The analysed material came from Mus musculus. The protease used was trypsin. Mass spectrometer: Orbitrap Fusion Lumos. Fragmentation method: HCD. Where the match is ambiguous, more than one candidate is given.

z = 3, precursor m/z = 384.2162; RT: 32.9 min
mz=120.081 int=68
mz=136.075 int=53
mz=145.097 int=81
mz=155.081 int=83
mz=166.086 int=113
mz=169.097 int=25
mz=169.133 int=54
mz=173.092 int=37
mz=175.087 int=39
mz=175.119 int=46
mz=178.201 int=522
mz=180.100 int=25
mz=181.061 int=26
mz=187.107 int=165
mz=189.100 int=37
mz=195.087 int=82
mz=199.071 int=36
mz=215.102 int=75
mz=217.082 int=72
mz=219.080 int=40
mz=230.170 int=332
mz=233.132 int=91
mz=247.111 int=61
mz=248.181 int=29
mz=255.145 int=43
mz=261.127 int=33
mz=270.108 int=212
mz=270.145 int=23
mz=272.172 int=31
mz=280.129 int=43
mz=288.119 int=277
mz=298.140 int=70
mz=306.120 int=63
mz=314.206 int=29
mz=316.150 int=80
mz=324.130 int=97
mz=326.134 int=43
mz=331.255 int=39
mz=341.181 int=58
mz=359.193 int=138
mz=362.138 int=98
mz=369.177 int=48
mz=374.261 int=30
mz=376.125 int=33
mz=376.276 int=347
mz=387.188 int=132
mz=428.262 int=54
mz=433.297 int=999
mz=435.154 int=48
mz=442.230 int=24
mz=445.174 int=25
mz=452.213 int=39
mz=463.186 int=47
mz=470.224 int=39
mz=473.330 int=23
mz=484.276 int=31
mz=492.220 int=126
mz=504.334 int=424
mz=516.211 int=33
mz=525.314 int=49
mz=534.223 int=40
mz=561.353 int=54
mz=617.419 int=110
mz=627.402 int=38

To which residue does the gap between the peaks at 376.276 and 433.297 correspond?
Subtraction gives 57.021, which matches the residue mass of glycine (G) (57.021).

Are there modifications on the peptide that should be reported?
Yes - oxidation on M5 and a TMT 6/10/11-plex tag on K9.

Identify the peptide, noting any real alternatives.
ATDVM(+15.99)IAGK(+229.16)
Certainty: 0.99
Runners-up: none

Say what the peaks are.
145.097 [a2+], 155.081 [b2-H2O+], 173.092 [b2+], 187.107 [int DV-CO], 199.071 [int TD-H2O], 215.102 [int DV], 217.082 [int TD], 230.170 [tag ion], 233.132 [int M(+15.99)I-CO], 247.111 [int VM(+15.99)], 261.127 [int M(+15.99)I], 270.108 [b3-H2O+], 288.119 [b3+], 298.140 [int TDV-H2O], 316.150 [int TDV], 359.193 [a4+], 362.138 [int DVM(+15.99)], 369.177 [b4-H2O+], 376.276 [y1+], 387.188 [b4+], 433.297 [y2+], 463.186 [int TDVM(+15.99)], 470.224 [b5-CH4SO+], 504.334 [y3+], 516.211 [b5-H2O+], 534.223 [b5+], 617.419 [y4+]

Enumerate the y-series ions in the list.
y1, y2, y3 and y4.

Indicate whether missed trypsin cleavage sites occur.
No.

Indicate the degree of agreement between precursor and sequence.
From the calculated m/z, 384.2162, an error of +0.1 ppm follows.